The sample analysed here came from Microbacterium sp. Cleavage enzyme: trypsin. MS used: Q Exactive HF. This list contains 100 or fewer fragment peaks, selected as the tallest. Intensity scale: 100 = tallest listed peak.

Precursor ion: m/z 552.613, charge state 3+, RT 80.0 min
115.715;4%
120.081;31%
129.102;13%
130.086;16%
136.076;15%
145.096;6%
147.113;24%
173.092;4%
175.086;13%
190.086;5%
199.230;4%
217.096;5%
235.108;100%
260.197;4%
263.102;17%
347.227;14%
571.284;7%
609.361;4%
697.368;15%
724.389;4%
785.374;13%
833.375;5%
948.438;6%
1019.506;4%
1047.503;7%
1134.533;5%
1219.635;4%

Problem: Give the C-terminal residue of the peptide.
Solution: Lysine, written K.

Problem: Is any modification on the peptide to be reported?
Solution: Nope.

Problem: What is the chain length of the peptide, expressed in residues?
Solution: 14 amino acid residues.

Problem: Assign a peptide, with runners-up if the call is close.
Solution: DFLARDDVDYVSIK [99%]

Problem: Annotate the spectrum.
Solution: 235.108 -> a2; 120.081 -> imm. F; 147.113 -> y1; 263.102 -> b2; 130.086 -> y1-NH3; 136.076 -> imm. Y; 697.368 -> y12++; 347.227 -> y3; 129.102 -> y1-H2O; 833.375 -> b7; 724.389 -> y6; 260.197 -> y2; 609.361 -> y5

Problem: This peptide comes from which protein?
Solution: L-glutamate gamma-semialdehyde dehydrogenase (MLI01_22490, A0A4Y4BAM9, Microbacterium maritypicum), residues 166 to 179 (other genes whose proteins hold it: 3).